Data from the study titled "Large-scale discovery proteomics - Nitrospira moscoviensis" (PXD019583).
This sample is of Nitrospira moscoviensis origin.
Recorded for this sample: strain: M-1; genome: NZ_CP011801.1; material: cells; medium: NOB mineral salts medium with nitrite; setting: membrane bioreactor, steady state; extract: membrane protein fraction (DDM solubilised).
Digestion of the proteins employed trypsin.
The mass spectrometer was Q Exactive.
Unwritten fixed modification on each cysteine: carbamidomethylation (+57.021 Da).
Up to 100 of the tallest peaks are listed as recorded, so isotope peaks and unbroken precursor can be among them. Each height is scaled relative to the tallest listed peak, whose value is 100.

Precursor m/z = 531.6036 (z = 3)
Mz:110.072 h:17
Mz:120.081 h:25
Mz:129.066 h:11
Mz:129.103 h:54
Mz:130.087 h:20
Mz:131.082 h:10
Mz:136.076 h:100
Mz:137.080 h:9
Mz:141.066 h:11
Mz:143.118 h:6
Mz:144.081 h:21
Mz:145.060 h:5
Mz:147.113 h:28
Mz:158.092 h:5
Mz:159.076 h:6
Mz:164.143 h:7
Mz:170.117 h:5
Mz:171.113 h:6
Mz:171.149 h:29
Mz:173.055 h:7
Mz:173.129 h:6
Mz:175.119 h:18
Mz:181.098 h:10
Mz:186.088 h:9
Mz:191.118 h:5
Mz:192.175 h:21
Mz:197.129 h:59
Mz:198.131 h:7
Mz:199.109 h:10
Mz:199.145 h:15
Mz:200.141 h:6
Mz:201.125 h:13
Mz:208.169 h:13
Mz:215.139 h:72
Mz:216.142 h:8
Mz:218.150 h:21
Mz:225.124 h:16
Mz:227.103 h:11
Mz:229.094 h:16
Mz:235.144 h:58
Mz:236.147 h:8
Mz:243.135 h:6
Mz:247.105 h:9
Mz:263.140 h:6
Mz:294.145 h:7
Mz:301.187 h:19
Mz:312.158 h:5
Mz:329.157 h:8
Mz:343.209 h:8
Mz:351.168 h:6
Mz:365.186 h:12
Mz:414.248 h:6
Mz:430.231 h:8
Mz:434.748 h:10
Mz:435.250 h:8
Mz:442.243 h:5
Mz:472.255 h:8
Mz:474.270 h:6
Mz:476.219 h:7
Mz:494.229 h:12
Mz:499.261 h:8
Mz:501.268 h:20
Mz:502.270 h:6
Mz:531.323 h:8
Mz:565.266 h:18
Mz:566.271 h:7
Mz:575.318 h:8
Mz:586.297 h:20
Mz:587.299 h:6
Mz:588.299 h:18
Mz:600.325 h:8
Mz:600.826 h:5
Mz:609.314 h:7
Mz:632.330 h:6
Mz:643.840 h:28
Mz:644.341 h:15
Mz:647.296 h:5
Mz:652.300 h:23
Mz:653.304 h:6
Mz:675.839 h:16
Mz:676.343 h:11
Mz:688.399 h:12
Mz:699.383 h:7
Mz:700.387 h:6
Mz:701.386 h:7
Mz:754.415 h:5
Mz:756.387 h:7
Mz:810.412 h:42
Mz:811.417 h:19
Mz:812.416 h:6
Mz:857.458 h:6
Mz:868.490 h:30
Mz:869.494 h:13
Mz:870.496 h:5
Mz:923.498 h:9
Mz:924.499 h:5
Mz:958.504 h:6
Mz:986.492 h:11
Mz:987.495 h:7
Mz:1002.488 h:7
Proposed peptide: ELSGLRGDLSAEM[Oxidation]AK
Confidence: almost certain, 99%
Mods: oxidation on M13; Monoisotopic mass: 1591.7876 Da; Intensity explained: 42%; Backbone bonds with an ion: 7 of 14; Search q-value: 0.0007; From protein: Putative Outer membrane protein, OmpA/MotB family (NITMOv2_0198, A0A0K2G6R5); Protein's organism: Nitrospira moscoviensis; Neutral mass: 1591.789 Da; Order not fixed by the main ion series: E1-L2, S3-L9
Matched peaks:
ion	m/z
y1-H2O	129.10
y1-NH3	130.09
y1	147.11
y2-H2O	200.14
y2-NH3	201.13
a2	215.14
a2 M+1	216.14
y2	218.15
b2-H2O	225.12
b2	243.14
y3-CH4SO	301.19
b3-H2O	312.16
internal-RGD	329.16
y3	365.19
internal-SGLR	414.25
y4-CH4SO	430.23
internal-LRGD	442.24
y4-H2O	476.22
y4	494.23
y5-CH4SO	501.27
y5-CH4SO M+1	502.27
y5	565.27
y5 M+1	566.27
y6-CH4SO	588.30
y13-CH4SO 2+	643.84
y13-CH4SO 2+ M+1	644.34
y6	652.30
y6 M+1	653.30
y13 2+	675.84
y13 2+ M+1	676.34
y7-CH4SO	701.39
b8-H2O	810.41
b8-H2O M+1	811.42
b8-H2O M+2	812.42
b9-H2O	923.50
b9-H2O M+1	924.50